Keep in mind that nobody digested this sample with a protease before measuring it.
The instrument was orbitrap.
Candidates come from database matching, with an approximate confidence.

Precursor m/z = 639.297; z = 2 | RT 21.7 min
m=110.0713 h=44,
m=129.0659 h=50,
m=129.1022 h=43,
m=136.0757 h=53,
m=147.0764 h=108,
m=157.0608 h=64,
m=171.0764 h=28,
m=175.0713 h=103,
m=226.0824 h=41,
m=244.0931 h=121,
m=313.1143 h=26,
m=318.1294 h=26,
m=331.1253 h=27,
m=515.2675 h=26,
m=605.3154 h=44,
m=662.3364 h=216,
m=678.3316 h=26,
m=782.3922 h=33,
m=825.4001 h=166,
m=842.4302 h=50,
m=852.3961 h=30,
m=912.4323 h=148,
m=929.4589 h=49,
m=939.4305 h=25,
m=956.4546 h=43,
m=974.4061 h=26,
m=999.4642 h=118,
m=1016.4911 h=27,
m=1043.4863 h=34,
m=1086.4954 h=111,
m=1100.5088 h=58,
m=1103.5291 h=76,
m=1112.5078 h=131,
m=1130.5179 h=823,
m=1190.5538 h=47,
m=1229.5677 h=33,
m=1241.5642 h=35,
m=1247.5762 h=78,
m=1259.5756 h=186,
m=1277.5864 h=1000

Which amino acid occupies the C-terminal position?
F (phenylalanine).

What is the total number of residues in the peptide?
Peptide length = 12 residues.

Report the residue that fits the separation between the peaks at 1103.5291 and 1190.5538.
The gap comes to 87.0247. The residue that fits is serine (S), residue mass 87.0320.

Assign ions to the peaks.
mz,ion
842.4302,y7
929.4589,y8 +S
1016.4911,y9 +S
1103.5291,y10 +S
1190.5538,y11 +S
175.0713,b2 +SS
1112.5078,b11
605.3154,y5-NH3
662.3364,y6-NH3
825.4001,y7-NH3
912.4323,y8-NH3
999.4642,y9-NH3
1086.4954,y10-NH3
157.0608,b2-H2O
244.0931,b3-H2O
331.1253,b4-H2O
147.0764,a2
1277.5864,prec
136.0757,immonium Y

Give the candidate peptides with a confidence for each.
* SSSSSYGSGRRF	confident, 99%